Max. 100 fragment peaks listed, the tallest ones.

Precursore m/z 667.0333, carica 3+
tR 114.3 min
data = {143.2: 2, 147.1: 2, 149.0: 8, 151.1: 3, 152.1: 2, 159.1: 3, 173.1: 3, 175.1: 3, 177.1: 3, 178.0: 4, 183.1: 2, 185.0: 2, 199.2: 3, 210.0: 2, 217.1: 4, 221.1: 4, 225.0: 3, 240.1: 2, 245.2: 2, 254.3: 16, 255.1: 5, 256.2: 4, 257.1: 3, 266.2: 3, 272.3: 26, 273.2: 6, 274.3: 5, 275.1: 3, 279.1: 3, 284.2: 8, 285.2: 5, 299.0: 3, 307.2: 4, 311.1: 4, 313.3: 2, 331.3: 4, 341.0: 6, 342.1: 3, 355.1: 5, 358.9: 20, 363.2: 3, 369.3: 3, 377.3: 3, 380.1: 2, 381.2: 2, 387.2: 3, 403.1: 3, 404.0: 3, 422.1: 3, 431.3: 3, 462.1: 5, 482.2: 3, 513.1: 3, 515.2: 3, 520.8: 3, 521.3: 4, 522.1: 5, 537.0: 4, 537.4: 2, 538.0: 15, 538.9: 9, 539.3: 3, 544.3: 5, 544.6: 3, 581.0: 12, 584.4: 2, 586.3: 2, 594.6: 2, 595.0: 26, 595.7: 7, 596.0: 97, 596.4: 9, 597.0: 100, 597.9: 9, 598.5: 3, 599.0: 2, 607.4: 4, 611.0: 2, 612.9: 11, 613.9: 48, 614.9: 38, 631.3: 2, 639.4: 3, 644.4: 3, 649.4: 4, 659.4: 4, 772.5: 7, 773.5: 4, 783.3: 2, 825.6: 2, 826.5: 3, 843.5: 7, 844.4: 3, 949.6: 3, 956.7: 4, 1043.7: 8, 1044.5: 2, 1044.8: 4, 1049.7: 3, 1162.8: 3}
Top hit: (+42.01)-SGSKLEQAISALIDLFHK (firm)
Calculated mass: 1998.0786 Da; Share of listed intensity explained: 10%; Backbone bonds with an ion: 5 of 17; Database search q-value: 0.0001
Fragment ions: y(2) = 284.2, y(3) = 431.3, b(12)^2 or y(11)^2 = 613.9, b(6) = 644.4, y(5) = 659.4, b(8) = 843.5, b(8) 13C = 844.4

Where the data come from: Enzyme: trypsin. The fragmentation method was HCD. Fragments were measured at unit resolution, so match them within 0.5 m/z.